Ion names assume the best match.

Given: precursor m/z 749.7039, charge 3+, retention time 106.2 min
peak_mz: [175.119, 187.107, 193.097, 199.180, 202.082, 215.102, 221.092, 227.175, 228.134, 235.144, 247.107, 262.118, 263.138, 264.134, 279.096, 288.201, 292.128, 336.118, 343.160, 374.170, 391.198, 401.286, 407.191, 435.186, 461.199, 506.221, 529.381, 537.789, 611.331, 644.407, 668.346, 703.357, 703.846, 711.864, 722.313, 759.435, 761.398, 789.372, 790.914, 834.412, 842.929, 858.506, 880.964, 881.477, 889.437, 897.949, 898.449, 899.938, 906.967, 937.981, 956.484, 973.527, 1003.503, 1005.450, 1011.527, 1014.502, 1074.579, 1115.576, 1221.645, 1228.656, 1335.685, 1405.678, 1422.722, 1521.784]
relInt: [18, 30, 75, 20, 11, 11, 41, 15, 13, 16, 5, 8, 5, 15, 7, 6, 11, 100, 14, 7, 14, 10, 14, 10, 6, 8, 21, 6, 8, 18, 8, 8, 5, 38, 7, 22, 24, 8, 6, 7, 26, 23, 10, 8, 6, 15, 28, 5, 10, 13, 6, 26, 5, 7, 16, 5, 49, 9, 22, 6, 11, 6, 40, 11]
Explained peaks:
336.118 → b3
193.097 → a2
1074.579 → y9
221.092 → b2
1422.722 → y12
711.864 → y12^2+
187.107 → internal VS
898.449 → y15-NH3^2+
973.527 → y8
842.929 → y14^2+
761.398 → y13^2+
858.506 → y7
759.435 → y6
1221.645 → y10
529.381 → y4
199.180 → internal LI-CO
175.119 → y1
644.407 → y5
235.144 → internal YV-CO
264.134 → internal QY-CO
897.949 → y15-H2O^2+
227.175 → internal LI
407.191 → a4
391.198 → internal VQY
343.160 → internal DVQ
228.134 → internal VQ
202.082 → internal SN
1521.784 → y13
1335.685 → y11
292.128 → internal QY
215.102 → internal DV
906.967 → y15^2+
401.286 → y3
435.186 → b4
262.118 → internal NF
703.357 → y12-NH3^2+
506.221 → internal YDVQ
611.331 → y10^2+
668.346 → y11^2+
279.096 → internal YD
834.412 → y14-NH3^2+
956.484 → y16^2+
288.201 → y2
537.789 → y9^2+
263.138 → internal YV
Likeliest peptide: GYDVQYVSNFTDVDDKLIR
Match confidence: firm
Mods: none; Molecular formula: C100H151N25O34; Calculated mass: 2246.0855 Da; Mass error: +1.9 ppm; Matched intensity: 87%; Order not fixed by the main ion series: G1-Y2

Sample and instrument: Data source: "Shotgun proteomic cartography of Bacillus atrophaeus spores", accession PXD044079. The sample material stems from Bacillus atrophaeus ATCC 9372. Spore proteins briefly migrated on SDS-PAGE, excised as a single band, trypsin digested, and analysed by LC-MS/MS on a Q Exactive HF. Recorded for this sample: strain: ATCC 9372; material: spores; extract: SDS-PAGE single band, trypsin digest. Digested with trypsin. Instrument | Q Exactive HF.